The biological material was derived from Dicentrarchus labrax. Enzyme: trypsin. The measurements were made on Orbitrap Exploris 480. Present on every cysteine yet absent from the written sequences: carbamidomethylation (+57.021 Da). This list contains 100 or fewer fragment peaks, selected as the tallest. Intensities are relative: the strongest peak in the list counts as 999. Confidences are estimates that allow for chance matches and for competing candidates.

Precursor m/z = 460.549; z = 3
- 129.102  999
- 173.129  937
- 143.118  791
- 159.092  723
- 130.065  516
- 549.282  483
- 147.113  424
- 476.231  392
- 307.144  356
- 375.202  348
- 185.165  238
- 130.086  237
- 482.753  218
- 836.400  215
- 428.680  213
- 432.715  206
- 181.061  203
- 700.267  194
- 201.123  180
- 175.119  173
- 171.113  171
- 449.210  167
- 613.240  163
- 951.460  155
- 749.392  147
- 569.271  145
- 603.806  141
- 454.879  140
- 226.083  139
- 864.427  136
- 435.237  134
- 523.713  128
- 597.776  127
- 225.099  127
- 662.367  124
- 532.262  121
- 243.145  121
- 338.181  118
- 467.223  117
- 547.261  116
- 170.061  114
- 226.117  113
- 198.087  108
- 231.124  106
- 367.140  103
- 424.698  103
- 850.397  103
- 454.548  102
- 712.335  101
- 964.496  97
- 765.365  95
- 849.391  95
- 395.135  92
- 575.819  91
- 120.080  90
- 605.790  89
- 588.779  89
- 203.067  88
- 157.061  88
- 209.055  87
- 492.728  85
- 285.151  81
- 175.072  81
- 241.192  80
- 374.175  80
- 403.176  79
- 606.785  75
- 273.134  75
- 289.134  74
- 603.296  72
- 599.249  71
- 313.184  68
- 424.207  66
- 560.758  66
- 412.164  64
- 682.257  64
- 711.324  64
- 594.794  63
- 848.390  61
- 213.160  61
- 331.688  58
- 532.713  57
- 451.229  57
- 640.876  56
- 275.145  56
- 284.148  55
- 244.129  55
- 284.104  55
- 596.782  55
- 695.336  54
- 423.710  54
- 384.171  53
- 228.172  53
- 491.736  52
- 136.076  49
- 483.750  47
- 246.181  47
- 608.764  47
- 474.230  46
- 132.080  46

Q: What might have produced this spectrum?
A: QNWSDSINKCK - secure

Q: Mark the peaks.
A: y1 = 147.11 | y2 = 307.14 | y3 = 435.24 | y4 = 549.28 | y4++ = 275.15 | y5 = 662.37 | y5++ = 331.69 | y6 = 749.39 | y6++ = 375.20 | y7 = 864.43 | y7++ = 432.72 | y8 = 951.46 | y8++ = 476.23 | y9++ = 569.27 | y1-H2O = 129.10 | y1-NH3 = 130.09 | y2-H2O = 289.13 | y4-NH3 = 532.26 | y7-H2O++ = 423.71 | y7-NH3++ = 424.21 | y8-H2O++ = 467.22 | y9-NH3++ = 560.76 | b2-H2O = 225.10 | b2-NH3 = 226.08 | b3-NH3 = 412.16 | b5-H2O = 613.24 | b6-H2O = 700.27 | b10-NH3++ = 608.76 | precursor-H2O+++ = 454.55 | precursor-NH3+++ = 454.88 | NKC internal = 403.18 | immonium W = 159.09